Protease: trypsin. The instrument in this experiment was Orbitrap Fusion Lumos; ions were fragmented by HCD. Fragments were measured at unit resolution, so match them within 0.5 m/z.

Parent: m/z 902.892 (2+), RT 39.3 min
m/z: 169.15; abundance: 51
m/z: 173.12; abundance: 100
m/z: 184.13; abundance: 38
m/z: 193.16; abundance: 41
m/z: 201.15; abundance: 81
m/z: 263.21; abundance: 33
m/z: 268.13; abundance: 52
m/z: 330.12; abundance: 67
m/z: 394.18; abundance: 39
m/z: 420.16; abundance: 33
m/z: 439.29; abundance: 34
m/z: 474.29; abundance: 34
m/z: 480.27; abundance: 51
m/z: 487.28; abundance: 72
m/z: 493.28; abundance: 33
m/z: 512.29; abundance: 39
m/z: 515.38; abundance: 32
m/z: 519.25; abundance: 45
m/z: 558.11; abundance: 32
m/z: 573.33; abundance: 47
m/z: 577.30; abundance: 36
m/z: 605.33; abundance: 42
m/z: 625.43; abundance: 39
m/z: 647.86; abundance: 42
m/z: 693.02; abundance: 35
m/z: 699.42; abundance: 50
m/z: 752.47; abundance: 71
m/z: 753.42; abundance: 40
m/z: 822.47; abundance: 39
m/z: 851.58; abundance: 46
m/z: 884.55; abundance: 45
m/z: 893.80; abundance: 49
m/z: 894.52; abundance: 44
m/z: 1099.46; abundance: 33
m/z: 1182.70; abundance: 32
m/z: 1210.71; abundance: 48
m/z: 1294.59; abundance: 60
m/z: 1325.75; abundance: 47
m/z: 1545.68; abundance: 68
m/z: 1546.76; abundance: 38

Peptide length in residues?
The peptide is 15 residues long.

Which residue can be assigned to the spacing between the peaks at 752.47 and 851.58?
gap=99.11; residue=valine (V); residue mass=99.07

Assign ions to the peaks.
y(4) 474.29; b(4) 480.27; b(5)-H2O 577.30; y(5) 605.33; y(6) 752.47; y(6) M+1 753.42; y(7) 851.58; precursor-H2O++ 893.80; y(10) 1210.71; y(11) 1325.75; y(13) 1545.68; y(13) M+1 1546.76

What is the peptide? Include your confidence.
1. QMGYDDDEVFMDIVK (0.99)

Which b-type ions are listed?
b4.

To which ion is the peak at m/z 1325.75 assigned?
That's y(11) at m/z 1325.75, in other words the last 11 residues (DDDEVFMDIVK), charge 1+.

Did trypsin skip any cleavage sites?
No, none.